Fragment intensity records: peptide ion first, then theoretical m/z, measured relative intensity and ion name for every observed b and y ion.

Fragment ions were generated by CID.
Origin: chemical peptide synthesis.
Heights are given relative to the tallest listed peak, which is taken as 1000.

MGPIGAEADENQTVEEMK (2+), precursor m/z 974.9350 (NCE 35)
1817.8221; 3 y17
1802.7572; 67 b17
1760.8008; 4 y16
1671.7167; 144 b16
1663.7479; 37 y15
1550.6639; 921 y14
1542.6741; 155 b15
1493.6425; 343 y13
1422.6053; 689 y12
1413.6315; 286 b14
1314.5631; 92 b13
1293.5627; 1000 y11
1222.5256; 734 y10
1213.5154; 136 b12
1107.4987; 424 y9
1085.4568; 68 b11
978.4561; 40 y8
971.4139; 1 b10
909.4147; 175 y17++
880.9040; 971 y16++
864.4131; 121 y7
842.3713; 209 b9
832.3776; 18 y15++
775.8356; 13 y14++
747.3248; 4 y13++
736.3546; 281 y6
727.3444; 158 b8
711.8063; 24 y12++
656.3073; 150 b7
647.2850; 2 y11++
635.3069; 156 y5
611.7664; 7 y10++
554.2530; 8 y9++
536.2385; 365 y4
527.2646; 114 b6
456.2275; 49 b5
407.1959; 62 y3
399.2061; 50 b4
286.1220; 31 b3
278.1533; 26 y2

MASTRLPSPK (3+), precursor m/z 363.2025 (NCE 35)
844.4346; 1 b8
757.4025; 1 b7
697.4355; 1 y6
660.3497; 1 b6
547.2657; 4 b5
541.3344; 3 y5
478.7798; 1000 y9++
471.2473; 30 b9++
443.2613; 649 y8++
428.2504; 22 y4
422.7209; 8 b8++
399.7452; 20 y7++
391.1646; 5 b4
379.2049; 2 b7++
349.2214; 6 y6++
330.6785; 21 b6++
290.1169; 5 b3
274.1365; 7 b5++
271.1708; 2 y5++
244.1656; 5 y2
214.6288; 3 y4++
203.0849; 60 b2
166.1024; 1 y3++
147.1128; 6 y1

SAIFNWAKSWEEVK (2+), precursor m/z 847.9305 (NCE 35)
1548.7482; 197 b13
1536.7845; 13 y12
1449.6797; 336 b12
1423.7004; 283 y11
1320.6372; 161 b11
1276.6321; 491 y10
1191.5946; 108 b10
1162.5891; 588 y9
1005.5153; 160 b9
976.5098; 920 y8
918.4832; 65 b8
905.4727; 533 y7
804.4145; 162 y13++
790.3882; 151 b7
777.3777; 1000 y6
774.8777; 74 b13++
768.8959; 493 y12++
725.3435; 68 b12++
719.3511; 204 b6
712.3539; 702 y11++
690.3457; 237 y5
638.8196; 207 y10++
596.3009; 23 b10++
581.7982; 27 y9++
533.2719; 95 b5
504.2664; 155 y4
503.2613; 31 b9++
453.2400; 8 y7++
419.2289; 64 b4
375.2238; 141 y3
272.1605; 83 b3
246.1812; 91 y2

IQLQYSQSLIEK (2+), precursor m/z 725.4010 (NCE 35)
1336.7107; 4 y11
1303.6892; 53 b11
1208.6521; 1000 y10
1174.6466; 108 b10
1095.5681; 480 y9
1061.5626; 84 b9
967.5095; 715 y8
948.4785; 33 b8
861.4465; 55 b7
804.4462; 528 y7
733.3879; 16 b6
717.4141; 84 y6
668.8590; 122 y11++
646.3559; 159 b5
604.8297; 161 y10++
589.3555; 161 y5
502.3235; 78 y4
484.2584; 27 y8++
483.2926; 103 b4
389.2395; 129 y3
359.2107; 1 y6++
355.2340; 156 b3
276.1554; 76 y2
242.1499; 333 b2

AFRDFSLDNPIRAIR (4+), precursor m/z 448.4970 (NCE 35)
1067.6320; 1 y9
1066.4952; 1 b9
954.5479; 1 y8
952.4523; 2 b8
839.5210; 2 y7
837.4254; 7 b7
786.9339; 1 y13++
752.3888; 1 b13++
725.4781; 29 y6
724.3413; 81 b6
708.8834; 3 y12++
651.3699; 9 y11++
637.3093; 62 b5
628.4253; 1 y5
582.2776; 1 b10++
577.8356; 190 y10++
573.9811; 141 y14+++
539.6230; 7 b14+++
534.3196; 431 y9++
533.7513; 9 b9++
524.9584; 269 y13+++
515.3412; 2 y4
501.9283; 3 b13+++
490.2408; 30 b4
478.2492; 1000 b12+++
477.7776; 1000 y8++
476.7298; 65 b8++
434.5823; 33 y11+++
420.2641; 288 y7++
419.2163; 68 b7++
385.5595; 93 y10+++
375.2139; 15 b3
363.2427; 207 y6++
359.2401; 2 y3
356.5489; 155 y9+++
319.1583; 81 b5++
314.7163; 6 y5++
288.2030; 2 y2
280.5118; 7 y7+++
258.1743; 3 y4++
245.6241; 15 b4++
242.4975; 9 y6+++
219.1128; 11 b2
188.1106; 1 b3++
175.1190; 3 y1
172.4519; 1 y4+++

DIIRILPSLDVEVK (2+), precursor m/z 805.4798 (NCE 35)
1463.8468; 281 b13
1381.8413; 4 y12
1364.7784; 734 b12
1268.7573; 3 y11
1235.7358; 190 b11
1136.6674; 1000 b10
1112.6561; 54 y10
1021.6404; 167 b9
999.5721; 70 y9
908.5564; 89 b8
886.4880; 350 y8
821.5244; 18 b7
789.4352; 27 y7
747.9663; 440 y13++
732.4271; 6 b13++
724.4716; 979 b6
702.4033; 13 y6
691.4243; 38 y12++
682.8928; 46 b12++
634.8823; 9 y11++
618.3715; 40 b11++
611.3875; 66 b5
589.3192; 60 y5
568.8373; 36 b10++
511.3239; 7 b9++
500.2897; 1 y9++
498.3035; 68 b4
474.2922; 274 y4
454.7818; 7 b8++
443.7477; 3 y8++
411.2658; 5 b7++
395.2213; 23 y7++
375.2238; 43 y3
342.2024; 9 b3
246.1812; 126 y2
229.1183; 5 b2

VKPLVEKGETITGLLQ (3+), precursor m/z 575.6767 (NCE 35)
1352.7784; 11 b13
1295.7570; 1 b12
1194.7092; 1 b11
1081.6252; 1 b10
1059.6045; 1 y10
980.5775; 1 b9
931.5095; 3 y9
874.4880; 1 y8
813.4772; 1 y15++
789.9769; 1000 b15++
749.4298; 61 y14++
745.4454; 3 y7
733.4349; 325 b14++
700.9034; 1 y13++
676.8928; 42 b13++
666.4185; 5 b6
648.3821; 22 b12++
644.3978; 4 y6
644.3614; 4 y12++
597.8583; 43 b11++
594.8271; 1 y11++
541.3162; 4 b10++
537.3759; 6 b5
531.3137; 18 y5
530.3058; 1 y10++
490.7924; 9 b9++
438.3075; 2 b4
430.2660; 9 y4
426.2711; 1 b8++
397.7604; 2 b7++
373.2445; 3 y3
333.7129; 1 b6++
269.1916; 1 b5++
260.1605; 70 y2
228.1707; 16 b2

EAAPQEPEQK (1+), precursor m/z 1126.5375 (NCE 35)
997.4949; 91 y9
980.4319; 77 b9
926.4578; 287 y8
855.4207; 1000 y7
852.3734; 53 b8
758.3679; 17 y6
723.3308; 11 b7
630.3093; 59 y5
626.2780; 57 b6
501.2667; 767 y4
497.2354; 6 b5
404.2140; 5 y3
369.1768; 6 b4

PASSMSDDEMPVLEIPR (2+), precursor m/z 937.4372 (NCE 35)
1776.8142; 5 y16
1705.7771; 49 y15
1699.7554; 13 b16
1618.7451; 57 y14
1602.7026; 150 b15
1531.7131; 83 y13
1489.6185; 159 b14
1400.6726; 320 y12
1360.5759; 94 b13
1313.6406; 141 y11
1247.4918; 109 b12
1198.6136; 239 y10
1148.4235; 6 b11
1083.5867; 234 y9
1051.3707; 285 b10
954.5441; 314 y8
920.3302; 137 b9
888.9108; 10 y16++
853.3922; 38 y15++
823.5036; 1000 y7
809.8762; 7 y14++
791.2876; 153 b8
766.3602; 22 y13++
726.4509; 31 y6
700.8400; 7 y12++
676.2607; 116 b7
627.3824; 225 y5
561.2337; 24 b6
542.2970; 3 y9++
514.2984; 122 y4
474.2017; 19 b5
385.2558; 159 y3
343.1612; 12 b4
272.1717; 46 y2

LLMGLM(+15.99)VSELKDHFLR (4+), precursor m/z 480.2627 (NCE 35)
1144.6110; 1 y9
1103.5839; 1 b10
1057.5789; 1 y8
990.4999; 1 b9
928.5363; 1 y7
861.4573; 4 b8
846.4340; 3 y14++
815.9202; 1 b14++
815.4523; 1 y6
780.9138; 25 y13++
774.4252; 4 b7
752.4030; 3 y12++
742.3860; 3 b13++
695.8610; 7 y11++
675.3568; 10 b6
622.3433; 35 y10++
616.3431; 4 b11++
602.3198; 106 y15+++
572.8091; 50 y9++
572.3303; 11 y4
564.6251; 1000 y14+++
544.2826; 4 b14+++
529.2931; 12 y8++
528.3214; 5 b5
520.9449; 94 y13+++
501.9378; 8 y12+++
495.2598; 4 b13+++
464.7718; 33 y7++
464.2431; 33 y11+++
435.2714; 28 y3
415.2374; 9 b4
415.2313; 9 y10+++
408.2298; 7 y6++
382.2085; 9 y9+++
358.2159; 4 b3
353.1978; 3 y8+++
344.1823; 3 y5++
310.1836; 4 y7+++
288.2030; 4 y2
286.6688; 4 y4++
227.1754; 47 b2
218.1394; 2 y3++
191.4483; 1 y4+++
175.1190; 3 y1

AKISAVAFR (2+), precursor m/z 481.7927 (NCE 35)
891.5411; 1 y8
788.4665; 20 b8
763.4461; 1000 y7
650.3621; 806 y6
641.3981; 24 b7
570.3610; 60 b6
563.3300; 149 y5
492.2929; 152 y4
471.2926; 67 b5
446.2742; 122 y8++
400.2554; 53 b4
393.2245; 106 y3
382.2267; 16 y7++
322.1874; 35 y2
321.2027; 1 b7++
313.2234; 213 b3
282.1686; 1 y5++
200.1394; 294 b2
175.1190; 15 y1

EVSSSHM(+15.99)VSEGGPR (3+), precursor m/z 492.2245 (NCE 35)
1146.4731; 1 b11
1089.4517; 2 b10
1072.4840; 1 y10
960.4091; 12 b9
873.3771; 48 b8
848.3931; 7 y8
774.3087; 8 b7
701.3577; 30 y7
673.3119; 14 y13++
623.7776; 747 y12++
602.2892; 578 y6
602.2510; 578 b12++
580.2617; 258 y11++
573.7402; 88 b11++
545.2295; 246 b10++
536.7457; 877 y10++
515.2573; 603 y5
493.2296; 4 y9++
480.7082; 679 b9++
437.1922; 71 b8++
424.7002; 27 y8++
403.1823; 14 b4
386.2146; 1000 y4
351.1825; 13 y7++
329.1932; 210 y3
316.1503; 11 b3
314.1403; 4 b6++
301.6483; 287 y6++
272.1717; 51 y2
258.1323; 71 y5++
229.1183; 43 b2
193.6110; 8 y4++
175.1190; 12 y1
165.1002; 14 y3++
136.5895; 1 y2++